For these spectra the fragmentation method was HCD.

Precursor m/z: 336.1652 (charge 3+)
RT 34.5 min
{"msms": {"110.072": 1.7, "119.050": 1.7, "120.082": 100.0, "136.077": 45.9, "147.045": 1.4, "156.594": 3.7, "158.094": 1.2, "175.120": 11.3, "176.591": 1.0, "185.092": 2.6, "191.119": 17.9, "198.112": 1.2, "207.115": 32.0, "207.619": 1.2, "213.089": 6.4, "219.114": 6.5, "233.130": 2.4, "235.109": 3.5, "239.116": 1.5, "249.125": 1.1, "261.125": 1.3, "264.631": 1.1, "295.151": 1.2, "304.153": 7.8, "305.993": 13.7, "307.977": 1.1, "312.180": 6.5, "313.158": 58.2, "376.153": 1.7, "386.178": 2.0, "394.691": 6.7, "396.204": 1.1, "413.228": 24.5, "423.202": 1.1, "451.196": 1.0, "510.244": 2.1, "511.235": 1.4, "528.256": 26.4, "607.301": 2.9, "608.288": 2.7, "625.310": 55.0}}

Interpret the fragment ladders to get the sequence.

In neutral form, the 3+ precursor at m/z 336.1652 has a mass of 1005.474 Da.

y-ion series, C-terminus onward, starting at 19.018 (water plus a proton):
y1 175.120: +156.102 = R
y2 312.180: +137.060 = H
y3 413.228: +101.048 = T
y4 528.256: +115.028 = D
y5 625.310: +97.054 = P
Remaining mass between the last y ion and MH+: 381.17 = a stretch of undetermined residues

From these steps alone: (381.17 Da)PDTHR.

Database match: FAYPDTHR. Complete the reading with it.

FAY weighs 381.169, for the gap of 381.17.
Peptide mass: 1005.467 Da (calculated).

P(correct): 99%
Annotation:
| m/z | ion |
|---|---|
| 110.07 | imm(H) |
| 120.08 | imm(F) |
| 136.08 | imm(Y) |
| 156.59 | y2^2 |
| 158.09 | y1-17 |
| 175.12 | y1 |
| 185.09 | internal PD-28 |
| 191.12 | a2 |
| 198.11 | y3-18^2 |
| 207.12 | y3^2 |
| 213.09 | internal PD |
| 219.11 | b2 |
| 233.13 | internal YP-28 |
| 235.11 | internal AY |
| 239.12 | internal TH |
| 261.13 | internal YP |
| 264.63 | y4^2 |
| 295.15 | y2-17 |
| 304.15 | y5-18^2 |
| 312.18 | y2 |
| 313.16 | y5^2 |
| 376.15 | internal YPD |
| 386.18 | y6-17^2 |
| 394.69 | y6^2 |
| 396.20 | y3-17 |
| 413.23 | y3 |
| 451.20 | internal PDTH |
| 510.24 | y4-18 |
| 511.24 | y4-17 |
| 528.26 | y4 |
| 607.30 | y5-18 |
| 608.29 | y5-17 |
| 625.31 | y5 |